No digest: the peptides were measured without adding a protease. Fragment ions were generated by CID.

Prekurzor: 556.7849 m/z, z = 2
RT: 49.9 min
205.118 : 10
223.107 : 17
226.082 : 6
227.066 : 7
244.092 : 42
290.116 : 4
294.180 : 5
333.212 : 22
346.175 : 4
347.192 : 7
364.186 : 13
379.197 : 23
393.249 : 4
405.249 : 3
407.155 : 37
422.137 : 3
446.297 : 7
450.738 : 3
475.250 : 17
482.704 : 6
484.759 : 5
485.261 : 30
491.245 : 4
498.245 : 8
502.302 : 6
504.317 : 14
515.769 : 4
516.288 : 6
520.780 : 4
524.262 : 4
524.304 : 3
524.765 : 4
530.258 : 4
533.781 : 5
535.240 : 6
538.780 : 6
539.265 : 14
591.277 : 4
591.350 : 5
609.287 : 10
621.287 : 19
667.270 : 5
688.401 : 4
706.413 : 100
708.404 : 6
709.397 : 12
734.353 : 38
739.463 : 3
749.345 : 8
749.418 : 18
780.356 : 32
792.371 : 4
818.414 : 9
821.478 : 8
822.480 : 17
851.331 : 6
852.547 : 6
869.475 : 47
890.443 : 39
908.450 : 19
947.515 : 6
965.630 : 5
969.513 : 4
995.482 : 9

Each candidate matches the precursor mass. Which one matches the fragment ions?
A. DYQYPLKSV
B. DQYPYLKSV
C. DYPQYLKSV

DQYPYLKSV, candidate B. Ion matches (b and y): 10 for A, 12 for B and 8 for C.

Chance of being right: 0.99
Peaks accounted for:
mz,ion
205.12,y2
226.08,b2-H2O
227.07,b2-NH3
244.09,b2
333.21,y3
407.16,b3
446.30,y4
498.25,b8(2+)
502.30,internal-PYLK
591.35,y5-H2O
667.27,b5
688.40,y6-H2O
706.41,y6
780.36,b6
869.48,y7
890.44,b7-H2O
908.45,b7
995.48,b8
Another precursor seems to contribute: KYIVSGTPTF, charge 2, m/z 556.80; its peaks: y3 364.19, b3 405.25, b4 504.32, y6 609.29, b7 749.42, b9 947.52